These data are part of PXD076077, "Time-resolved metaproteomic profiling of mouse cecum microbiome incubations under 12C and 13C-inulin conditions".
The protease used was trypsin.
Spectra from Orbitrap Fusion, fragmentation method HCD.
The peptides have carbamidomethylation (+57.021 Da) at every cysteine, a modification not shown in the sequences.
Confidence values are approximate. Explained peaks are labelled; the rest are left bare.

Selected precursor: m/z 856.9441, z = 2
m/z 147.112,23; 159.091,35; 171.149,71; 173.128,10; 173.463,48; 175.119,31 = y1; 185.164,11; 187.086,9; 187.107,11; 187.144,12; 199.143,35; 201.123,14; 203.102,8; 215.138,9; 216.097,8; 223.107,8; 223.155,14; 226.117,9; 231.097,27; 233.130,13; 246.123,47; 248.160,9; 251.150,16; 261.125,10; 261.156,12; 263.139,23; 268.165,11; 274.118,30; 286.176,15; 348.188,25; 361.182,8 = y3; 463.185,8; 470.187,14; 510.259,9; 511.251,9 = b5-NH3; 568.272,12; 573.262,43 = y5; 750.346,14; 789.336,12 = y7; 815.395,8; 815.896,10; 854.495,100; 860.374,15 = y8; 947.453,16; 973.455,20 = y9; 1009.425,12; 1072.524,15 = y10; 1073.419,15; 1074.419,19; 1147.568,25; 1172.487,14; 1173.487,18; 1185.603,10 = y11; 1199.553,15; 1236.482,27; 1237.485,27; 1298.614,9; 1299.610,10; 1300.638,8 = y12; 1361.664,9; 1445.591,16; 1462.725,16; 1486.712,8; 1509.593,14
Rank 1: KVNADLVLATDPDADR
Estimated probability: 99%
Modified residues: none | Formula: C72H121N21O27 | Calculated monoisotopic mass: 1711.8741 Da | Precursor error: -0.3 ppm | Share of listed intensity explained: 14% | Cleavages seen: 9 of 15 | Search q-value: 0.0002 | Neutral mass: 1711.874 Da | Order not shown by the fragments: K1-A4, T10-D11, P12-D13, A14-D15